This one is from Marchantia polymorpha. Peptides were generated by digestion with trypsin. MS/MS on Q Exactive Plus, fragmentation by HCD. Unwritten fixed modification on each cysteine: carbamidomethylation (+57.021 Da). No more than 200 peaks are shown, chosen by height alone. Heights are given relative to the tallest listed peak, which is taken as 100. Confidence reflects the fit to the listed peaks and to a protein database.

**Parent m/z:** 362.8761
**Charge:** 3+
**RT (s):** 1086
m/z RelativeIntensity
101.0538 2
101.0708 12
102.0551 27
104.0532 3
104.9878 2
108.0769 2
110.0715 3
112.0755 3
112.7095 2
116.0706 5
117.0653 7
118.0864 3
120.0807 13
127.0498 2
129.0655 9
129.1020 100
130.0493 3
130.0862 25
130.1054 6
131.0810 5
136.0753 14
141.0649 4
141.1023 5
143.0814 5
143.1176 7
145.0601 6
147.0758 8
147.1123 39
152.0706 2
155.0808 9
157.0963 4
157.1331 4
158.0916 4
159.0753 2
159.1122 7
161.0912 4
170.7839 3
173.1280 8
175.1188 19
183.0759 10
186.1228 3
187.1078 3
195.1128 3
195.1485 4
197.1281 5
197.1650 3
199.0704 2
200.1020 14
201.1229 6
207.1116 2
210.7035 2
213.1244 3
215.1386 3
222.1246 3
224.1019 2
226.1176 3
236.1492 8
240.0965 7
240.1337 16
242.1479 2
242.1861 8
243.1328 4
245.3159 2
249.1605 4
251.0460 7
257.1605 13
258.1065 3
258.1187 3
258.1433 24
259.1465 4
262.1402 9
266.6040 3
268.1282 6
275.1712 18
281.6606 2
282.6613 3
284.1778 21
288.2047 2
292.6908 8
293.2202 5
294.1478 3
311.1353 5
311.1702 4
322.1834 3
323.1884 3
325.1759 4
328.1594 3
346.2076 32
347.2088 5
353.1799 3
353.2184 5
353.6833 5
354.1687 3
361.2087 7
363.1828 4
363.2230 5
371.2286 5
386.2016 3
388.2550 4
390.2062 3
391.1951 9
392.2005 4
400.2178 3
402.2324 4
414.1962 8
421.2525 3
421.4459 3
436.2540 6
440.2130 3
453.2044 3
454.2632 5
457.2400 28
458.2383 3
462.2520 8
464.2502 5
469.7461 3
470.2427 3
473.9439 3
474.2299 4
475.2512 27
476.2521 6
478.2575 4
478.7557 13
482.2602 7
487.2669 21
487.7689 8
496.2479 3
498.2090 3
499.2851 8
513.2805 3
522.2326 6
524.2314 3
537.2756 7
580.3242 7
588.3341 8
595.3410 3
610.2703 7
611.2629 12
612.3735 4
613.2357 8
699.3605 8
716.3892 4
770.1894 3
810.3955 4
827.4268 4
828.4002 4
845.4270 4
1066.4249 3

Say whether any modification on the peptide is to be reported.
The answer is no.

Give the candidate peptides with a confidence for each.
{"LKEQLEAQK": "99%"}

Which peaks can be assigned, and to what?
y1-H2O (129.10) | y1 (147.11) | y3 (346.21) | y4-H2O (457.24) | imm E (102.06) | y4 (475.25) | y1-NH3 (130.09) | y2-NH3 (258.14) | y8 2+ (487.27) | y2 (275.17) | y8-NH3 2+ (478.76) | y2-H2O (257.16) | imm Q (101.07) | b4 (499.29) | b2 (242.19) | y8 2+ isotope (487.77) | y6-NH3 (699.36) | y5 (588.33) | b4-NH3 (482.26) | y4 isotope (476.25) | y1-H2O isotope (130.11) | y3 isotope (347.21) | b3-H2O (353.22) | b3 (371.23) | y7 (845.43) | y6 (716.39) | y7-NH3 (828.40) | y7-H2O (827.43) | b5 (612.37) | y2-NH3 isotope (259.15) | y8-H2O 2+ (478.26) | int(KEQ) (386.20) | b5-NH3 (595.34)